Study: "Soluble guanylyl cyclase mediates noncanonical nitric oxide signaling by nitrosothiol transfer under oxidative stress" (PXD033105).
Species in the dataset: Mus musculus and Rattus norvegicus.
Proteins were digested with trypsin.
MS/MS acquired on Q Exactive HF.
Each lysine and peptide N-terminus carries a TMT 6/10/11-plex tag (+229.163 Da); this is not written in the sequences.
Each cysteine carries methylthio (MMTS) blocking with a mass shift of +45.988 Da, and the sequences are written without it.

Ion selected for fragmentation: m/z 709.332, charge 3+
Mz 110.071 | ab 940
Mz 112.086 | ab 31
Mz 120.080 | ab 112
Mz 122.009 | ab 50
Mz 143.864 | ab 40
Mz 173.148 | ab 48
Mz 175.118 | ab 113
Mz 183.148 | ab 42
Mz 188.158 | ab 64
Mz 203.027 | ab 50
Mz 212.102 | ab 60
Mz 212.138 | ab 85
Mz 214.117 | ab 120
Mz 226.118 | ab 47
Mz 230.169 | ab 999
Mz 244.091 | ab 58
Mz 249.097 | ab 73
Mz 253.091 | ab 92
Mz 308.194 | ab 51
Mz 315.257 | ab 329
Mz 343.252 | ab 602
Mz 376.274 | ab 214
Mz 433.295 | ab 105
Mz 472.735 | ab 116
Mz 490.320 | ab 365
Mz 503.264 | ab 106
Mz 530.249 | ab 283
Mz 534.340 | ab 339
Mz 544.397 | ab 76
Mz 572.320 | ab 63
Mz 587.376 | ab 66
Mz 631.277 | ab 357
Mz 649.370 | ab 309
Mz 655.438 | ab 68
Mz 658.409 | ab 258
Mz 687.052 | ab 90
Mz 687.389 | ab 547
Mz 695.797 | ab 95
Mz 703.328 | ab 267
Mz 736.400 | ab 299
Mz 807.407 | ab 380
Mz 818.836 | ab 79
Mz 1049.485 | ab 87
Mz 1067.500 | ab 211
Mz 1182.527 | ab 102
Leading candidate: LFPACHDSDESDTGK
Match confidence: 99%
Mods: only the fixed ones | Chemical formula: C84[13C]8H142N20[15N]2O31S2 | Calculated mass: 2124.9862 Da | Matched intensity: 79% | Backbone bonds with an ion: 13 of 14 | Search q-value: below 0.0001 | Protein: DNA (cytosine-5)-methyltransferase 3A (Dnmt3a, Q1LZ53) | Position in protein: 379-393 | Species: Rattus norvegicus | Observed mass: 2124.974 Da
Identified fragments:
ion	m/z
y_1	376.274
y_2	433.295
y_3	534.340
y_4	649.370
y_5	736.400
y_8	1067.500
y_9	1182.527
y_13++	818.836
b_1	343.252
b_2	490.320
b_3	587.376
b_4	658.409
b_5	807.407
b_6++	472.735
b_7++	530.249
b_9++	631.277
b_10++	695.797
y_8-H2O	1049.485
a_1	315.257
precursor-H2O+++	703.328
HD internal	253.091
imm H	110.071
imm F	120.080
tag ion	230.169